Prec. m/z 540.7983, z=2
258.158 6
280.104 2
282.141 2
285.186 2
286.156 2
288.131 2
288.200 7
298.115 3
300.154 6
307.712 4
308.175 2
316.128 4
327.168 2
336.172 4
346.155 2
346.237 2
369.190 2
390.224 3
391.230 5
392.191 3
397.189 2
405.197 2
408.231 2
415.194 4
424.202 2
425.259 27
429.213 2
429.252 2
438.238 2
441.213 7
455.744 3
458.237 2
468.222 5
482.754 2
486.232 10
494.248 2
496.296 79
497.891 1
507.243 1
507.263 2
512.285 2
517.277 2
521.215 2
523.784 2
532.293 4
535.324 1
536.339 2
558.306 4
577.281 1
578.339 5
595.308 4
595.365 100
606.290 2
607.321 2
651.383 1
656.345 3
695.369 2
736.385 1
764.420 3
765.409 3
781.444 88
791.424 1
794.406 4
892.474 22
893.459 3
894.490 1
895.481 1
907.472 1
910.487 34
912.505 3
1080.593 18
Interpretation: GLEWVAHIR (0.99)
Modified residues: none
Chemical formula: C50H77N15O12
Precursor error: -5.1 ppm
Cleavages seen: 7 of 8
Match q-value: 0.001
Organism: Rattus norvegicus
Measured neutral mass: 1079.582 Da
Order taken from the database: I8-R9
Peak annotations: y2 (288.200); y3 (425.259); y4 (496.296); y5 (595.365); y6 (781.444); y6^2 (391.230); y7 (910.487); y7^2 (455.744); y8^2 (512.285); b3 (300.154); b4 (486.232); b6 (656.345); y3-NH3 (408.231); y5-NH3 (578.339); y6-NH3 (764.420); y7-H2O (892.474); y7-NH3 (893.459); b3-H2O (282.141); b4-H2O (468.222); a4 (458.237); parent-NH3^2 (532.293); parent (1080.593); WV-CO internal (258.158); WV internal (286.156); EW-CO internal (288.131); EW-H2O internal (298.115); EW internal (316.128); EWV internal (415.194); LEW internal (429.213); WVAH internal (494.248)

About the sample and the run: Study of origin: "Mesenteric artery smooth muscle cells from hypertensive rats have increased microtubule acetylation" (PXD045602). Organism: Rattus norvegicus. Sample details: material: mesenteric artery; extract: anti-acetylated tubulin immunoprecipitation, trypsin and Glu-C digest. Digestion protease: trypsin. Run on timsTOF Pro. Fragments with a clear isotope pattern were recalculated as singly charged ions.